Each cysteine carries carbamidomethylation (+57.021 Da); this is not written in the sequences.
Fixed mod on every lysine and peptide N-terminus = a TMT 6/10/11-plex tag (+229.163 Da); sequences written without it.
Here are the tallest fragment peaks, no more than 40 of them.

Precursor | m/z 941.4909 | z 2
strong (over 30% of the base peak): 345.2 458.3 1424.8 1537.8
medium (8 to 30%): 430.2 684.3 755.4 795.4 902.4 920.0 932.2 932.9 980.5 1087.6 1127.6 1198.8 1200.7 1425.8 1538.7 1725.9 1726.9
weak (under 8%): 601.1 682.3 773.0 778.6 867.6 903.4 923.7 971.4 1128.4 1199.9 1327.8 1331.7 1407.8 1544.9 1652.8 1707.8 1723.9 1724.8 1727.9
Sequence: DLPEAFGQLMNVYR (0.99)
Formula: C82[13C]4H133N20[15N]O24S | Calculated monoisotopic mass: 1880.9658 Da | Precursor error: +0.8 ppm | Share of listed intensity explained: 80% | Bond coverage: 11 of 13 | Protein: Pyruvate, phosphate dikinase (PPDK, A0SNX6) | Organism: Paratrimastix pyriformis | Neutral mass: 1880.967 Da | Residues whose order the peaks leave open: G7-Q8, N11-V12
Matched peaks: 1424.8 [y12], 345.2 [b1], 458.3 [b2], 1537.8 [y13], 1198.8 [y10], 1127.6 [y9], 684.3 [b4], 980.5 [y8], 1425.8 [y12 13C], 755.4 [b5], 430.2 [a2], 1087.6 [b8], 1200.7 [b9], 902.4 [b6], 795.4 [y6], 932.2 [p-H2O²⁺], 1538.7 [y13 13C], 1544.9 [b12], 1327.8 [y11], 682.3 [y5], 1331.7 [b10], 903.4 [b6 13C], 778.6 [y6-NH3], 1407.8 [y12-NH3], 1128.4 [y9 13C], 1707.8 [b13], 1199.9 [y10 13C]

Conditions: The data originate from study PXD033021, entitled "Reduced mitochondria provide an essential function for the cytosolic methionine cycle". Organism(s): Paratrimastix pyriformis. Recorded for this sample: material: cells; tmt channels: differential centrifugation subcellular fractions (LOPIT). Enzyme: trypsin. Acquired on Orbitrap Fusion with CID. Fragment masses are of low resolution, good to about 0.5 m/z.